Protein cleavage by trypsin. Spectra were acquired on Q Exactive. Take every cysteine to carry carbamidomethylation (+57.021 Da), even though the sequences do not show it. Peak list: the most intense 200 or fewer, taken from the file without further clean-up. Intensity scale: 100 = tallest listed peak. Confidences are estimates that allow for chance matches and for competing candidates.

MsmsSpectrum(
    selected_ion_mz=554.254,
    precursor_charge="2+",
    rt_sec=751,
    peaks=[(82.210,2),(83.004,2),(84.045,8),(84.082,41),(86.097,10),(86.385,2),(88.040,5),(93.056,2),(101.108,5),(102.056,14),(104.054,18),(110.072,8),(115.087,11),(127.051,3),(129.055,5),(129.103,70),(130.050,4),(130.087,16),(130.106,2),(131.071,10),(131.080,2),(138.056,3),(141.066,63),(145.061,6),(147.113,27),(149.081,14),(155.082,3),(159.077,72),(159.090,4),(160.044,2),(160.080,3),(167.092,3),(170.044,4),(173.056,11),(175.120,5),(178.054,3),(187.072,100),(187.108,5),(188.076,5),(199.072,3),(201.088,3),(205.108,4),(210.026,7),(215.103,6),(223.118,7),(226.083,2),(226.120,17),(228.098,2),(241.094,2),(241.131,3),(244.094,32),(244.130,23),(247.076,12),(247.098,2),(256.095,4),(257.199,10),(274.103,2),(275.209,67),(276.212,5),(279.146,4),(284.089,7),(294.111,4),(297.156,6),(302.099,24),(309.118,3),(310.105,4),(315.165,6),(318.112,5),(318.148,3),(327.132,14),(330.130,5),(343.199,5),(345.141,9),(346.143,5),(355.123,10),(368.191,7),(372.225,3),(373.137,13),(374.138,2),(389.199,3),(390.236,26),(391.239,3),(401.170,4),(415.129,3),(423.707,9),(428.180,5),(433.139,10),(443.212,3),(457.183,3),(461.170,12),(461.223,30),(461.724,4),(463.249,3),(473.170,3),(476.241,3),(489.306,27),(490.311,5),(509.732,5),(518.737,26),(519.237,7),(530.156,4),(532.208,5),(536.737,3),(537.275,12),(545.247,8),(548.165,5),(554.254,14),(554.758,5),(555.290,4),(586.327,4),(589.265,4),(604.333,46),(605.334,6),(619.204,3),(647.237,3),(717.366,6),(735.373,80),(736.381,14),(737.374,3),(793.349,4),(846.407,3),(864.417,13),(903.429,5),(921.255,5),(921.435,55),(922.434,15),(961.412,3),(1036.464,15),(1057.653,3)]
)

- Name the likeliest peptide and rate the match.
  ADGEMDVDKK
Conf.: firm
Not ruled out: -

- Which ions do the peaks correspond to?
  187.072 is b2 | 735.373 is y6 | 159.077 is a2 | 129.103 is y1-H2O | 275.209 is y2 | 921.435 is y8 | 604.333 is y5 | 84.082 is imm. K-NH3 | 244.094 is b3 | 461.223 is y8²⁺ | 489.306 is y4 | 147.113 is y1 | 390.236 is y3 | 518.737 is y9²⁺ | 302.099 is internal DGE | 244.130 is internal DK | 104.054 is imm. M | 130.087 is y1-NH3 | 1036.464 is y9 | 922.434 is y8+i | 102.056 is imm. E | 554.254 is p²⁺ | 736.381 is y6+i | 864.417 is y7 | 373.137 is b4 | 461.170 is internal MDVD | 247.076 is internal MD | 173.056 is internal DG | 355.123 is b4-H2O | 433.139 is internal DGEM | 257.199 is y2-H2O | 423.707 is y7-H2O²⁺ | 345.141 is a4 | 84.045 is imm. E-H2O | 545.247 is p-H2O²⁺ | 519.237 is y9²⁺+i | 368.191 is y6²⁺ | 284.089 is internal DGE-H2O | 605.334 is y5+i | 145.061 is internal DG-CO | 717.366 is y6-H2O | 215.103 is internal DV | 318.112 is internal GEM | 276.212 is y2+i | 346.143 is internal MDV | 88.040 is imm. D | 188.076 is b2+i | 330.130 is internal DVD | 903.429 is y8-H2O | 101.108 is imm. K | 509.732 is y9-H2O²⁺ | 187.108 is internal DV-CO | 490.311 is y4+i | 554.758 is p²⁺+i | 343.199 is internal VDK | 461.724 is y8²⁺+i | 586.327 is y5-H2O | 846.407 is y7-H2O | 391.239 is y3+i | 160.080 is a2+i | 372.225 is y3-H2O | 619.204 is b6 | 226.083 is b3-H2O | 130.106 is y1-H2O+i | 374.138 is b4+i